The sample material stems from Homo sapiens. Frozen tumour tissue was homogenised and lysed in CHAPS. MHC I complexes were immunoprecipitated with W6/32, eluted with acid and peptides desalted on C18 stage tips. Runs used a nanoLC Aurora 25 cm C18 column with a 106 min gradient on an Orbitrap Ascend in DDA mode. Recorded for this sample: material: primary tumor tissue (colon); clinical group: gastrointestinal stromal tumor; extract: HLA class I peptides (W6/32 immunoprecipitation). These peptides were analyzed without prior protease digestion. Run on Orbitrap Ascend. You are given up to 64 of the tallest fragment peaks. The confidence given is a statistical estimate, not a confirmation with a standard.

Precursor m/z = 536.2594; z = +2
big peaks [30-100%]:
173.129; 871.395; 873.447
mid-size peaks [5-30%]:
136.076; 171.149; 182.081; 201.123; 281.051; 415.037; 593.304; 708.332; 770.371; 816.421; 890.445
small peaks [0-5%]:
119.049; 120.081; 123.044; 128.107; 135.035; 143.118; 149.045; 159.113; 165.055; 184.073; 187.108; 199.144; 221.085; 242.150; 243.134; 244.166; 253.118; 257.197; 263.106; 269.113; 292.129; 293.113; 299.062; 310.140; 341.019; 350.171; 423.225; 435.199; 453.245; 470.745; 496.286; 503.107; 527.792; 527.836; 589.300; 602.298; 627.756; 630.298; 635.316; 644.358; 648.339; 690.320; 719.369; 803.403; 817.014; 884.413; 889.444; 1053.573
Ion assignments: y1 +Y 182.08, y2 +S 269.11, y5 +RPA 593.30, y6 +D 708.33, y7 +Y 871.40, b2 +SL 201.12, b5 +YDR 635.32, b7 +PA 803.40, b8 +S 890.45, y6-H2O 690.32, a2 173.13, internal YDR 435.20, immonium Y 136.08
Top candidate: SLYDRPASY (prob. 0.99)
Mods: none | Elemental formula: C48H70N12O16 | Theoretical neutral mass: 1070.5033 Da | Backbone bonds with an ion: 6 of 8 | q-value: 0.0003 | Source protein: Platelet-derived growth factor receptor alpha (PDGFRA, P16234) | Organism: Homo sapiens | Neutral mass: 1070.504 Da